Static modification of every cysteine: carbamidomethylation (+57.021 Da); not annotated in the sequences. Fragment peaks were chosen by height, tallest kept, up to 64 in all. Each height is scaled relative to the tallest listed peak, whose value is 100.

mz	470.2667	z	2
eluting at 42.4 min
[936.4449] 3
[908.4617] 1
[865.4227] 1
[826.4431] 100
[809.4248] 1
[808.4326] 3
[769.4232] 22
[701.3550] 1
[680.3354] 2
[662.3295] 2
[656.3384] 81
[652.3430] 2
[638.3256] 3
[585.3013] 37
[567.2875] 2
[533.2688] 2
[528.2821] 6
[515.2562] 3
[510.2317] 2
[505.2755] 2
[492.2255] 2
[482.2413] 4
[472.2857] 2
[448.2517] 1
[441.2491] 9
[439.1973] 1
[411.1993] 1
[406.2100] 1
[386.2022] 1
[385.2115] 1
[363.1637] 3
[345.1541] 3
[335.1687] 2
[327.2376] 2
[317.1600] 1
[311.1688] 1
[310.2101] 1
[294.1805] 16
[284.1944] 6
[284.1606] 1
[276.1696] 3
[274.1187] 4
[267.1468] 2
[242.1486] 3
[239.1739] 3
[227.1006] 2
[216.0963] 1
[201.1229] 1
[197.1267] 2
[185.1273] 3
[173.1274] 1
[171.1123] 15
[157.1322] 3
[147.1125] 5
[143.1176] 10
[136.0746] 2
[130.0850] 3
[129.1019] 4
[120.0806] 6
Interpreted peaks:
| m/z | ion |
|---|---|
| 147.11 | y1 +K |
| 294.18 | y2 +F |
| 441.25 | y3 +F |
| 528.28 | y4 +S |
| 585.30 | y5 +G |
| 656.34 | y6 +A |
| 769.42 | y7 +I |
| 385.21 | y7++ |
| 826.44 | y8 +G |
| 171.11 | b2 +IG |
| 284.19 | b3 +I |
| 129.10 | y1-H2O |
| 130.09 | y1-NH3 |
| 276.17 | y2-H2O |
| 567.29 | y5-H2O |
| 638.33 | y6-H2O |
| 808.43 | y8-H2O |
| 809.42 | y8-NH3 |
| 143.12 | a2 |
| 157.13 | int IA-CO |
| 185.13 | int IA |
| 216.10 | int AGS |
| 242.15 | int GIA |
| 363.16 | int AGSF |
| 439.20 | int GSFF |
| 120.08 | immonium F |
Match: IGIAGSFFK
Assignment confidence: confident
Modified residues: none
Mass error: -3.9 ppm
Share of listed intensity explained: 85%
Backbone bonds with an ion: 8 of 8
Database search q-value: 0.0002
Measured neutral mass: 938.519 Da

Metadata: Proteins were digested with trypsin. Setup: LTQ Orbitrap Elite, HCD.